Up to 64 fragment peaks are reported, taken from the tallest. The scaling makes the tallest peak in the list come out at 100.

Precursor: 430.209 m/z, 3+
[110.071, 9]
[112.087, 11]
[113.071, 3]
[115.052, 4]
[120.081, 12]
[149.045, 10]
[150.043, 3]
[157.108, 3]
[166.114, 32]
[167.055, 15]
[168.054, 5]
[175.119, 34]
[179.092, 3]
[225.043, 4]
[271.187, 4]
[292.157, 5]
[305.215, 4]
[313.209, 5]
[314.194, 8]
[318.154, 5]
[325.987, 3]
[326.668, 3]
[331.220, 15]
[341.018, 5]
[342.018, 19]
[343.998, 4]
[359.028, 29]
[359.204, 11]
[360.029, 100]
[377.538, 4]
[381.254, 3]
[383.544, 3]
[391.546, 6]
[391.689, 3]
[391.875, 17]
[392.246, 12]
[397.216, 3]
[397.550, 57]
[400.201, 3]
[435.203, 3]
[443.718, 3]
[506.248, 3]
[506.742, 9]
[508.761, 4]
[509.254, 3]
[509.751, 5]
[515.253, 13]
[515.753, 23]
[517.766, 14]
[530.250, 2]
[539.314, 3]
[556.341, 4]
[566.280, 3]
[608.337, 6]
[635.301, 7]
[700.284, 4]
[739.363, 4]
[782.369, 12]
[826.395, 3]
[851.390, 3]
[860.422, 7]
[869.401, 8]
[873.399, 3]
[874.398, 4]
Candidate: [+304.2071]-SFS[+79.9663]HDRR
Confidence in the match: secure, 99%
Modified residues: a TMTpro tag on the N-terminus and phosphorylation on S3
Elemental formula: C45[13C]7H83N16[15N]2O18P
Theoretical neutral mass: 1287.6046 Da
Backbone bonds with an ion: 5 of 6
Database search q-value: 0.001
Protein: Periphilin-1 (PPHLN1, Q8NEY8)
Organism: Homo sapiens
Neutral mass: 1287.605 Da
Stretches of unproven order: H4-D5
Fragment matches: 110.071 [immonium H] | 112.087 [immonium R-NH3] | 120.081 [immonium F] | 157.108 [y1-H2O] | 166.114 [y2^2] | 175.119 [y1] | 292.157 [y4^2] | 305.215 [intact tag] | 313.209 [y2-H2O] | 314.194 [y2-NH3] | 326.668 [y5-H3PO4^2] | 331.220 [y2] | 392.246 [b1] | 397.550 [prec-H3PO4^3] | 400.201 [y6-H3PO4^2] | 508.761 [b6-H3PO4^2] | 539.314 [b2] | 566.280 [y4-NH3] | 608.337 [b3-H3PO4] | 860.422 [b5-H3PO4]

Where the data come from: The sample was prepared from Homo sapiens. Conditions of this sample: strain: HEC-50B; material: cells; time: 12 days culture; extract: phosphopeptides (Fe-NTA enrichment); mixed conditions: wild type and MAPK14 knockout, 2D monolayer and 3D spheroid; fraction: 1. enzyme=trypsin. Spectra were recorded on Orbitrap Exploris 480 using HCD fragmentation.